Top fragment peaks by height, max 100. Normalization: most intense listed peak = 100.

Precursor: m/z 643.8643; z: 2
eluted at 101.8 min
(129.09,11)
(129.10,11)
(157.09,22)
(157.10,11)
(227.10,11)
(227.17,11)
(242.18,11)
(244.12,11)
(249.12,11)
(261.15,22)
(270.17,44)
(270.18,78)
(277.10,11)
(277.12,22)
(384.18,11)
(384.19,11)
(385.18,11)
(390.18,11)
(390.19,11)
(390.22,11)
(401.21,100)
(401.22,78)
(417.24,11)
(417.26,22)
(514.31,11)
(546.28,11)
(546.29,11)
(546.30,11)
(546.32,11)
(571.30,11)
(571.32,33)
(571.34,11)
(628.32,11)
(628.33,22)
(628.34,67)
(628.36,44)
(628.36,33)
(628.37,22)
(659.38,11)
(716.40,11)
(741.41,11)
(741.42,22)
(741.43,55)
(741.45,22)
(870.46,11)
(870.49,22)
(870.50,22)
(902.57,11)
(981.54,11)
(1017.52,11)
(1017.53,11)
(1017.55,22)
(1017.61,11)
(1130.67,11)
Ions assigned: 401.22 (y3 +PER) | 514.31 (y4 +I) | 571.32 (y5 +G) | 628.34 (y6 +G) | 741.42 (y7 +L) | 870.46 (y8 +E) | 1017.53 (y9 +F) | 157.10 (b1 +(+43.01)-L) | 270.18 (b2 +L) | 417.24 (b3 +F) | 546.29 (b4 +E) | 659.38 (b5 +L) | 716.40 (b6 +G) | 384.19 (y3-17)
Sequences that fit:
- (+43.01)-LLFELGGIPER (prob. 85%)
Monoisotopic mass: 1285.7030 Da | Precursor error: +8.5 ppm | Residues whose order the peaks leave open: P9-R11

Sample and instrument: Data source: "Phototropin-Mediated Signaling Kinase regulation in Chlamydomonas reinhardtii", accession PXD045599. Organism of origin: Chlamydomonas reinhardtii. The digestion used trypsin. The instrument used was TripleTOF 5600.